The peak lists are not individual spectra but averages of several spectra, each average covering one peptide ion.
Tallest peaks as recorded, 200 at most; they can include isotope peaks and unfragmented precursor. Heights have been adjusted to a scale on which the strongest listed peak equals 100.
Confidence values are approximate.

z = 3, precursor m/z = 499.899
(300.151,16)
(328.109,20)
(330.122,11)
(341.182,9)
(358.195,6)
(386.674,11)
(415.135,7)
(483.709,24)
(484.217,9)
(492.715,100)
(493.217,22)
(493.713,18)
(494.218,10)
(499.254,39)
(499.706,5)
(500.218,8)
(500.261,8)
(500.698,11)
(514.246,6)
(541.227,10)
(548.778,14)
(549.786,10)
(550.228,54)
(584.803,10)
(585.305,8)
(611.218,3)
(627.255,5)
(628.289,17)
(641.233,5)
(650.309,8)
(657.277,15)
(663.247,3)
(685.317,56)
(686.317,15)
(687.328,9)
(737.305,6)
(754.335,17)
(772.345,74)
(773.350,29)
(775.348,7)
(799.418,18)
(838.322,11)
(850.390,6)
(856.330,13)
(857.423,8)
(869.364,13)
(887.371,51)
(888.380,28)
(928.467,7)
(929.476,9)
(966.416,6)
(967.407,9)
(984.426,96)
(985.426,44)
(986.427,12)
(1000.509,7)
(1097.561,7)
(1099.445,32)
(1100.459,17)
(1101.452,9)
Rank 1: AIDVDPDSGEGTGHK
Probability correct: 0.99
Chemical formula: C61H96N18O26; Theoretical neutral mass: 1496.6743 Da; Residues the ladder does not order: A1-I2, E10-T12, G13-K15
Ions assigned: 492.72 y10(2+) | 984.43 y10 | 772.35 y8 | 685.32 y7 | 550.23 y11(2+) | 887.37 y9 | 985.43 y10 iso1 | 1099.45 y11 | 773.35 y8 iso1 | 888.38 y9 iso1 | 483.71 y10-H2O(2+) | 493.22 y10(2+) iso1 | 328.11 internal DPD | 493.71 y10(2+) iso2 | 1100.46 y11 iso1 | 754.34 y8-H2O | 628.29 y6 | 300.15 b3 | 657.28 y13(2+) | 686.32 y7 iso1 | 869.36 y9-H2O | 986.43 y10 iso2 | 330.12 internal DVD | 386.67 y8(2+) | 541.23 y11-H2O(2+) | 494.22 y10(2+) iso3 | 341.18 y3 | 1101.45 y11 iso2 | 484.22 y10-H2O(2+) iso1 | 687.33 y7 iso2 | 967.41 y10-NH3 | 415.14 internal DPDS | 966.42 y10-H2O | 514.25 b5

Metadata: The sample analysed here came from Zea mays. Which fragmentation method? CID.